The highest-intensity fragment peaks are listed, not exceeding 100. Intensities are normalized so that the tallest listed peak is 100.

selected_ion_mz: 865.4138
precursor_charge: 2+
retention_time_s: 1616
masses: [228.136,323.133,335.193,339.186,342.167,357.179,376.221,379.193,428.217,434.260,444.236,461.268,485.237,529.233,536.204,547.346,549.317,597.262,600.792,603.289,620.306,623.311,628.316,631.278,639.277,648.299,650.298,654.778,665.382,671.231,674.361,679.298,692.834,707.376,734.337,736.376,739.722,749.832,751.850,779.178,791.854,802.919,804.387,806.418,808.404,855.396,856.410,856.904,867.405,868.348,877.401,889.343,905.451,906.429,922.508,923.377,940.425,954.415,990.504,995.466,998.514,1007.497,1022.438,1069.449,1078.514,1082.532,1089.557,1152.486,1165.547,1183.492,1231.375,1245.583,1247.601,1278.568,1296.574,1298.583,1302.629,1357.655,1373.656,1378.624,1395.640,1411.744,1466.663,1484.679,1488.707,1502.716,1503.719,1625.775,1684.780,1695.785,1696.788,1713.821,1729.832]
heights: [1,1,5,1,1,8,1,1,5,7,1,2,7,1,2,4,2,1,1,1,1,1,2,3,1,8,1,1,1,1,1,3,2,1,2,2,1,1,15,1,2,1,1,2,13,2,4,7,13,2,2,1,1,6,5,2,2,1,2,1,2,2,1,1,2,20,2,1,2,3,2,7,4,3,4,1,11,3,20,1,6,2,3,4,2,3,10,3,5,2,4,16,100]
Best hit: NIEAGYC[Carbamidomethyl]NNFIVTSK 0.99
PTMs: carbamidomethylation on C7
Monoisotopic mass: 1728.8141 Da
Mass error: -0.6 ppm
Share of listed intensity explained: 65%
Bonds covered: 10 of 14
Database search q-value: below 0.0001
Observed mass: 1728.813 Da
Peak labels: 228.136 [b2+], 335.193 [y3+], 357.179 [b3+], 428.217 [b4+], 434.260 [y4+], 485.237 [b5+], 547.346 [y5+], 620.306 [a6+], 623.311 [y10++], 631.278 [b6-NH3+], 648.299 [b6+], 751.850 [y13++], 808.404 [y14++], 856.410 [precursor-H2O++], 856.904 [precursor-NH3++], 922.508 [y8+], 1082.532 [y9+], 1183.492 [b10+], 1245.583 [y10+], 1278.568 [b11-H2O+], 1296.574 [b11+], 1302.629 [y11+], 1373.656 [y12+], 1378.624 [b12-NH3+], 1395.640 [b12+], 1484.679 [y13-H2O+], 1502.716 [y13+], 1729.832 [precursor+]

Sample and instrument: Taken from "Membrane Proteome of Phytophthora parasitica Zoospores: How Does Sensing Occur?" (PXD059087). The sample derives from Phytophthora nicotianae. The sample: material: zoospore flagella membrane fraction; time: zoospore stage; medium: V8 liquid medium, then 2% water agar for 7 days, zoospores released in water; extract: membrane-enriched (Mem-PER), SDS-PAGE gel band in-gel tryptic digest. The digesting enzyme was trypsin. Source instrument: timsTOF Pro.